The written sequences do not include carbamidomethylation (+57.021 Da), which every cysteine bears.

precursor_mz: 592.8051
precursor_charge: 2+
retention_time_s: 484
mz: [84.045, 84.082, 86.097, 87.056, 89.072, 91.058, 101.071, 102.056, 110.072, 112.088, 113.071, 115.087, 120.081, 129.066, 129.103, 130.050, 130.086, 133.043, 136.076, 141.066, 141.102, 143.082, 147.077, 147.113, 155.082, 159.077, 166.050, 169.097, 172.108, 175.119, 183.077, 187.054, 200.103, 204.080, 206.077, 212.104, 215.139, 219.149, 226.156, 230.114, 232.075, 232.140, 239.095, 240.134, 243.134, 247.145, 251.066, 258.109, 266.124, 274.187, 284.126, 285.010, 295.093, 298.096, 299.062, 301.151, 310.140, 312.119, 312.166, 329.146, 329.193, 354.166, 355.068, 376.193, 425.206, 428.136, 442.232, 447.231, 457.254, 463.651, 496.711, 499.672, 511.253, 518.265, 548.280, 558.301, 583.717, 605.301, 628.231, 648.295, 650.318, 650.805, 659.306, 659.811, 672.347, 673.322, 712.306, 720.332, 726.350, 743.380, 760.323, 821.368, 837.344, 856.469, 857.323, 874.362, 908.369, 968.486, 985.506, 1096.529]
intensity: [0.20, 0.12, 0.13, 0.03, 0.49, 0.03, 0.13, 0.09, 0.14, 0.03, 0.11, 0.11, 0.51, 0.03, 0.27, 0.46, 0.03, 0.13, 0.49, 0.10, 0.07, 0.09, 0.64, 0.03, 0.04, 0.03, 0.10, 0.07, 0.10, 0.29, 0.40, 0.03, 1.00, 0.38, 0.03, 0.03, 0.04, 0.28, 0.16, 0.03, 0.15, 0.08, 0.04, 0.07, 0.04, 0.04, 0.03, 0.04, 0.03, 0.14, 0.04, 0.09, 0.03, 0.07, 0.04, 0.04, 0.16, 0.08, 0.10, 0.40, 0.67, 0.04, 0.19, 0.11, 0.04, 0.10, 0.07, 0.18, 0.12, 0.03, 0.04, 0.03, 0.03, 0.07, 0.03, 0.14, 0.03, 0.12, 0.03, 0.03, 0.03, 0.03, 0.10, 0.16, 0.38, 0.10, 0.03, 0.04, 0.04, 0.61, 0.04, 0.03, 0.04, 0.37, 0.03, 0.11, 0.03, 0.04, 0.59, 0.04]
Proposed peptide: AQELANTQPGR, 99%
Chemical formula: C48H81N17O18
Precursor mass error: +0.9 ppm
Share of listed intensity explained: 46%
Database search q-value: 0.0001
Residues the ladder does not order: A1-Q2
Assigned peaks:
  175.12 y1
  232.14 y2
  329.19 y3
  457.25 y4
  558.30 y5
  672.35 y6
  743.38 y7
  856.47 y8
  985.51 y9
  200.10 b2
  329.15 b3
  442.23 b4
  312.17 y3-NH3
  726.35 y7-NH3
  968.49 y9-NH3
  1096.53 y10-NH3
  548.28 y10-H2O(2+)
  183.08 b2-NH3
  312.12 b3-NH3
  425.21 b4-NH3
  172.11 a2
  301.15 a3
  155.08 int(PG)
  212.10 int(TQ-H2O)
  215.14 int(EL-CO)
  230.11 int(TQ)
  243.13 int(EL)
  258.11 int(QE)
  84.05 imm(E-H2O)
  86.10 imm(L/I)
  87.06 imm(N)
  101.07 imm(Q)
  102.06 imm(E)
  112.09 imm(R-NH3)

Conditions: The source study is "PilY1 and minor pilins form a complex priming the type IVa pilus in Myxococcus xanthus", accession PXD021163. Sample organism: Myxococcus xanthus DK 1622. Conditions of this sample: strain: DK1622 derivative. Protein cleavage by trypsin. Acquisition was done on Q Exactive.